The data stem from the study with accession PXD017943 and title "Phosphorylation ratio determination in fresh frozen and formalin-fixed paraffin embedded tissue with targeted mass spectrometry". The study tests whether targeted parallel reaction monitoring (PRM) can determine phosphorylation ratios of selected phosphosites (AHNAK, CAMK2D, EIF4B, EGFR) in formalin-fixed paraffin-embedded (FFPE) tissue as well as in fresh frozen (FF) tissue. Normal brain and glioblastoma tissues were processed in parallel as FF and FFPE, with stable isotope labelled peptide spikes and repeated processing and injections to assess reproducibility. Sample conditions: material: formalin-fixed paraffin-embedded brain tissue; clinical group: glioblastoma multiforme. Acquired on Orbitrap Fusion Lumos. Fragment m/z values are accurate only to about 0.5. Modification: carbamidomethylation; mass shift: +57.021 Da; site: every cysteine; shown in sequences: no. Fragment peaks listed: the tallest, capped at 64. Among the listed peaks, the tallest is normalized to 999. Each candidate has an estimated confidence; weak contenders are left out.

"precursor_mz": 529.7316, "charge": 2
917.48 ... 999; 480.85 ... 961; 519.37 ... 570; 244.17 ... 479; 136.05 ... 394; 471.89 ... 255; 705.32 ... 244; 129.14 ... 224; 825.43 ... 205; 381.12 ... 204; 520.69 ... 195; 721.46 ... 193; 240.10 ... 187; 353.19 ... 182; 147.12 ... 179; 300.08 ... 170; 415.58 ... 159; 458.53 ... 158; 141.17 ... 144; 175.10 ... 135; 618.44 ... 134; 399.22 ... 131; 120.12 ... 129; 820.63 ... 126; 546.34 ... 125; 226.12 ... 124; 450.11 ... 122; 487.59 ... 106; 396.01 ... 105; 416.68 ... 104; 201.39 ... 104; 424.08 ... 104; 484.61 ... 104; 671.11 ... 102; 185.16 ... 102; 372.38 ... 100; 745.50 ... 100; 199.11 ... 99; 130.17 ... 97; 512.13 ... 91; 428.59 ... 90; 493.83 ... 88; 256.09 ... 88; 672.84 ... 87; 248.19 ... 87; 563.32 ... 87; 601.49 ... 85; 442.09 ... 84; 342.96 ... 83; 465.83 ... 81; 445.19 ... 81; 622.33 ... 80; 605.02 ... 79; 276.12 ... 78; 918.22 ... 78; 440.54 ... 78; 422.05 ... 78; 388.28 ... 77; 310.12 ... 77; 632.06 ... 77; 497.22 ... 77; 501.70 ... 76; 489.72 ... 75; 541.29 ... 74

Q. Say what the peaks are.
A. 147.12 (y1+ +K), 244.17 (y2+ +P), 372.38 (y3+ +Q), 519.37 (y4+ +F), 618.44 (y5+ +V), 705.32 (y6+ +S), 353.19 (y6++), 129.14 (y1-H2O+), 226.12 (y2-H2O+), 141.17 (b2-H3PO4+), 256.09 (b3-H3PO4+), 480.85 (precursor-H3PO4++), 520.69 (precursor-H2O++), 120.12 (imm(F))

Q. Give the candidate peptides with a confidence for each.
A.
1. AS(+79.97)DSVFQPK: 99%